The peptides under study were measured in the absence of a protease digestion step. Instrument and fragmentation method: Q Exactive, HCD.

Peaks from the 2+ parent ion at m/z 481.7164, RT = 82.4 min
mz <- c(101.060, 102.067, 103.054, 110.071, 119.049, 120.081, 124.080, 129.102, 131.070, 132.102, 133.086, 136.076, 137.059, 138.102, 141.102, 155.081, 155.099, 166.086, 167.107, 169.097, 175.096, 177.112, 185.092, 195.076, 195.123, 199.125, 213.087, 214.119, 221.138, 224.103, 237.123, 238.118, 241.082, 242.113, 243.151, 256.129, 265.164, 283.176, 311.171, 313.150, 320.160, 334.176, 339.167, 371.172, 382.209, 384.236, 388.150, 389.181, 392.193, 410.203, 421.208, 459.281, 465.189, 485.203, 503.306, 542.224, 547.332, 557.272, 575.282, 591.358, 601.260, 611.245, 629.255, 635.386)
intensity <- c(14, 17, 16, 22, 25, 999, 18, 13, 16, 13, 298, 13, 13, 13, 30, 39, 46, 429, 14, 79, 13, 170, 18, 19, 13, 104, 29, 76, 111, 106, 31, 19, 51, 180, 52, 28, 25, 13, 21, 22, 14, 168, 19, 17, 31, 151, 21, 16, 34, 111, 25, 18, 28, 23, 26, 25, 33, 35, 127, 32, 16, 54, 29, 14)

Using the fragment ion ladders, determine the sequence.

The neutral mass is 961.418 Da for the 2+ precursor at m/z 481.7164.

For the y series, read from the C-terminus and start from water plus a proton (19.018):
y1 166.086: +147.068 = F
y2 237.123: +71.037 = A
y3 334.176: +97.053 = P
y4 421.208: +87.032 = S
y6 575.282: +154.074 = a gap that fits G + P (order open)
From the last y ion to the intact peptide (MH+): 387.14 = an unresolved gap

From the N-terminus, the b series, with one proton (1.007) as its origin:
b2 241.082: +240.075 = a gap that fits C + H (order open)
b3 388.150: +147.068 = F
b4 485.203: +97.053 = P
b5 542.224: +57.021 = G
b6 629.255: +87.031 = S
Step from the final b ion to the whole peptide (MH+ - H2O): 315.16 = an unresolved gap

Together the steps give [240.075 Da]FPGSPAF, with each open stretch written as its mass.

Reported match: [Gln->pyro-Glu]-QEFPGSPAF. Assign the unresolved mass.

[Gln->pyro-Glu]-QE accounts for the 240.075 gap (calc. 240.075).
The peptide's calculated mass is 961.418 Da.

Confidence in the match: 0.99
Annotated peaks: immonium F (120.08) | y1 (166.09) | int(PGS) (242.11) | y3 (334.18) | y6 (575.28) | int(PGSPA) (410.20) | int(PGS-18) (224.10) | int(PA) (169.10) | b6-18 (611.25) | b2 (241.08) | int(PG) (155.08) | y6-18 (557.27) | y2 (237.12) | int(PA-28) (141.10) | a2 (213.09) | b6 (629.26) | int(SPA) (256.13) | y4 (421.21) | b5 (542.22) | b4 (485.20) | int(GSPA) (313.15) | b3 (388.15) | int(SPA-18) (238.12) | int(PGSP) (339.17) | int(SP) (185.09) | a6 (601.26) | int(FPGS) (389.18)